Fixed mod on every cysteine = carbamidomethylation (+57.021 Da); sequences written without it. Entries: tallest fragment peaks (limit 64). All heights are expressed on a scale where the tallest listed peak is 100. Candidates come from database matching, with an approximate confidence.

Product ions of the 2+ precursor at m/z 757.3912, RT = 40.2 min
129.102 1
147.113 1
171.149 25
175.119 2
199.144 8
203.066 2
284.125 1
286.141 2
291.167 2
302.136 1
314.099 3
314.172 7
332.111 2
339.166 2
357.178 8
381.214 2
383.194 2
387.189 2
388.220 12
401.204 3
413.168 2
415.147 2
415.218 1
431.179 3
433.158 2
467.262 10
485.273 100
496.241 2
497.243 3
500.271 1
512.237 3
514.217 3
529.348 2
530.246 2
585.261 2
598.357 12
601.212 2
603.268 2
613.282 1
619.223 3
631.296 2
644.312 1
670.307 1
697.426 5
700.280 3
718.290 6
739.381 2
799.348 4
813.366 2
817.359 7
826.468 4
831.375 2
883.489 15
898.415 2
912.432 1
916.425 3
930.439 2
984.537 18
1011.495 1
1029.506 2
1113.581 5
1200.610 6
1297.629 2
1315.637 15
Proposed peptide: VVDSETGEVLPPGSK
Assignment confidence: 0.99
PTMs: none
Molecular formula: C65H108N16O25
Matched intensity: 84%
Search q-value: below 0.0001
From protein: Acyl-activating enzyme 16 (KIW84_052949, A0A9D5AI35)
Location: 510-524
Taxon: Pisum sativum
Fragment ions:
129.102 1 y1-H2O
147.113 1 y1
171.149 25 a2
175.119 2 none
199.144 8 b2
203.066 2 int(DS)
284.125 1 int(VDS-H2O)
286.141 2 int(GEV)
291.167 2 y3
302.136 1 int(VDS)
314.099 3 int(DSE-H2O)
314.172 7 b3
332.111 2 int(DSE)
339.166 2 int(PPGS)
357.178 8 none
381.214 2 none
383.194 2 b4-H2O
387.189 2 int(TGEV)
388.220 12 y4
401.204 3 b4
413.168 2 none
415.147 2 none
415.218 1 none
431.179 3 int(VDSE)
433.158 2 int(DSET)
467.262 10 y5-H2O
485.273 100 y5
496.241 2 none
497.243 3 none
500.271 1 none
512.237 3 b5-H2O
514.217 3 none
529.348 2 none
530.246 2 b5
585.261 2 none
598.357 12 y6
601.212 2 none
603.268 2 none
613.282 1 b6-H2O
619.223 3 none
631.296 2 b6
644.312 1 none
670.307 1 b7-H2O
697.426 5 y7
700.280 3 none
718.290 6 none
739.381 2 none
799.348 4 b8-H2O
813.366 2 none
817.359 7 b8
826.468 4 y8
831.375 2 none
883.489 15 y9
898.415 2 b9-H2O
912.432 1 none
916.425 3 b9
930.439 2 none
984.537 18 y10
1011.495 1 b10-H2O
1029.506 2 b10
1113.581 5 y11
1200.610 6 y12
1297.629 2 y13-H2O
1315.637 15 y13

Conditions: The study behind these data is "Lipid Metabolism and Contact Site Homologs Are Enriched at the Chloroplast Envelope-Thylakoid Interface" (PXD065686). organism=Lathyrus oleraceus. Recorded for this sample: material: chloroplast membrane fraction; extract: sucrose gradient membrane fraction, in-gel tryptic digest. Digestion: trypsin. Instrument: Orbitrap Eclipse.